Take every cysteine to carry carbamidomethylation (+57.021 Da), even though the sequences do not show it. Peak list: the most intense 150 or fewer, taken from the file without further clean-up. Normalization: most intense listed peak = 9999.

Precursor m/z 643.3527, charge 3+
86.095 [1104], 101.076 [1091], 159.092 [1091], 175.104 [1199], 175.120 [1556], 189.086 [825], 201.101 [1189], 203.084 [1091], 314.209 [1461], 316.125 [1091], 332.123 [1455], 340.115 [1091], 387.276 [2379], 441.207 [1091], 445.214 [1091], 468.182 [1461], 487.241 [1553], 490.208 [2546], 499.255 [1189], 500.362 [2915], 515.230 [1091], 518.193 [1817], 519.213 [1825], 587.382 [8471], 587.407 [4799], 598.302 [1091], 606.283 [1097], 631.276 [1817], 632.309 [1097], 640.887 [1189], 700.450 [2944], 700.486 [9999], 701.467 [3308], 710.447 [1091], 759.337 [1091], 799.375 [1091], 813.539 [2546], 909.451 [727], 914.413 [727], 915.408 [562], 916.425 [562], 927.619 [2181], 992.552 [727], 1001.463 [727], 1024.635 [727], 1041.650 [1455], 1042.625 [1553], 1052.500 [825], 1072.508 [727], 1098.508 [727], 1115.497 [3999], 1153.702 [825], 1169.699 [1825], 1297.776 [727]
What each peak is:
y1 +R 175.120
y3 +VL 387.276
y4 +I 500.362
y5 +S 587.382
y6 +L 700.486
y8 +NI 927.619
y9 +N 1041.650
y10 +Q 1169.699
y11 +Q 1297.776
b2 +MA 203.084
b3 +E 332.123
b6 +WIQ 759.337
b8 +QN 1001.463
b9 +N 1115.497
y9-NH3 1024.635
int(ILS) 314.209
imm(L/I) 86.095
imm(W) 159.092
Plausible peptides: {"MAEWIQQNNILSIVLR": "almost certain, 99%"}
Modifications: none | Elemental formula: C86H142N24O24S | Mass error: +0.7 ppm | Explained intensity: 47% | Cleavages seen: 12 of 15 | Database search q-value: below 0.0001 | Protein match: Ubiquitin carboxyl-terminal hydrolase 9X (USP9X, Q93008) | Position in protein: 386-401 | Species: Homo sapiens

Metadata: The sample is from Homo sapiens. Shotgun proteome profiling of a human induced pluripotent stem cell line using a long monolithic silica C18 column without prefractionation. Replicate injections were measured to build a protein database; no experimental comparison is designed. Sample details: material: induced pluripotent stem cells; strain: 32R1-P32. The peptides come from proteins digested with trypsin. Source instrument: TripleTOF 5600.